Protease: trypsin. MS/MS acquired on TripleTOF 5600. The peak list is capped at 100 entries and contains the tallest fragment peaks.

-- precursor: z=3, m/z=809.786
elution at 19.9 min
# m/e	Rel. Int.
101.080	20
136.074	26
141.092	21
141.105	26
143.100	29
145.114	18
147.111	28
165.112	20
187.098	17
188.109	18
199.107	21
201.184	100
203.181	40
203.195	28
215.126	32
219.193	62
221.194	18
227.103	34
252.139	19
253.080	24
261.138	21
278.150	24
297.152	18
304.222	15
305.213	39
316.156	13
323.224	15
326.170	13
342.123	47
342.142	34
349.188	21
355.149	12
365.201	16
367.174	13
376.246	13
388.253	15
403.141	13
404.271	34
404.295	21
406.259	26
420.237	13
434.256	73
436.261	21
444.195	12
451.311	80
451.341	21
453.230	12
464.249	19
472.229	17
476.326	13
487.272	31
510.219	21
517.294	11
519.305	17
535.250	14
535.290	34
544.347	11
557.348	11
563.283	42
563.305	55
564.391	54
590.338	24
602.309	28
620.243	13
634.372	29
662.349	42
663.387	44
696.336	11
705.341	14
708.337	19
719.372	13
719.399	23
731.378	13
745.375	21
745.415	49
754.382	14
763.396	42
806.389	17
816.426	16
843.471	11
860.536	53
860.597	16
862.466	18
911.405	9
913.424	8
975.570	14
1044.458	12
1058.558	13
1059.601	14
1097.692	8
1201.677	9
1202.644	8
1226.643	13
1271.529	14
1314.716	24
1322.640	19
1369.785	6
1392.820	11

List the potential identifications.
(+304.21)-EEVTPPTPAPEDPAQLK(+304.21)
Chance of being right: 0.99

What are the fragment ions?
int(PAQ) = 297.152; a1 = 406.259; b1 = 434.256; y1 = 451.311; int(PPTPA) = 464.249; int(PAPED) = 510.219; a2 = 535.290; b2 = 563.305; y2 = 564.391; a3 = 634.372; b3 = 662.349; b4-H2O = 745.415; b4 = 763.396; y5 = 860.536; y6 = 975.570; b7 = 1058.558; y8 = 1201.677; b9 = 1226.643; y10 = 1369.785